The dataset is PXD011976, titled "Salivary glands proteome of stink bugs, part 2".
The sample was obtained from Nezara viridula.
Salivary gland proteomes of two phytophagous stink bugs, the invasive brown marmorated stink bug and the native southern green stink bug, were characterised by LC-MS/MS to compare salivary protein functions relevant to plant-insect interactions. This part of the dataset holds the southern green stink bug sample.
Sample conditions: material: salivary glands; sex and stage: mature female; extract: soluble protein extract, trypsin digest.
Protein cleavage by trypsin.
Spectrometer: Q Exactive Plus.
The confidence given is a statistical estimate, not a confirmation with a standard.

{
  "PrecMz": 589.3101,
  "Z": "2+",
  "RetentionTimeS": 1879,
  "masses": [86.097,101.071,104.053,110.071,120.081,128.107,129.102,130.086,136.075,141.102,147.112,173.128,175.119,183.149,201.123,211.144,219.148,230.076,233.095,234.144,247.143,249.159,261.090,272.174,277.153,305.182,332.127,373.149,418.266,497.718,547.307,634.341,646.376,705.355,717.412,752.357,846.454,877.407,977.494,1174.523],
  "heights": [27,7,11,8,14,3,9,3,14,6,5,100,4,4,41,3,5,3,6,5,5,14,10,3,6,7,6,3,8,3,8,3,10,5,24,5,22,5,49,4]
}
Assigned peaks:
m/z 147.112: y1
m/z 234.144: y2
m/z 305.182: y3
m/z 418.266: y4
m/z 547.307: y5
m/z 646.376: y6
m/z 717.412: y7
m/z 846.454: y8
m/z 977.494: y9
m/z 201.123: b2
m/z 129.102: y1-H2O
m/z 130.086: y1-NH3
m/z 173.128: a2
m/z 233.095: internal ME-CO
m/z 261.090: internal ME
m/z 332.127: internal MEA
m/z 86.097: immonium L/I
m/z 104.053: immonium M
Best match: TVMEAVELASK
Probability correct: 99%
Other possibilities: nothing close
Modified residues: none; Precursor error: -0.3 ppm; Protein: Inositol-1-monophosphatase (NEZAVI_LOCUS11230, A0A9P0HI28); Protein positions: 12-22; Protein's organism: Nezara viridula; Observed mass: 1176.606 Da; Stretches of unproven order: T1-V2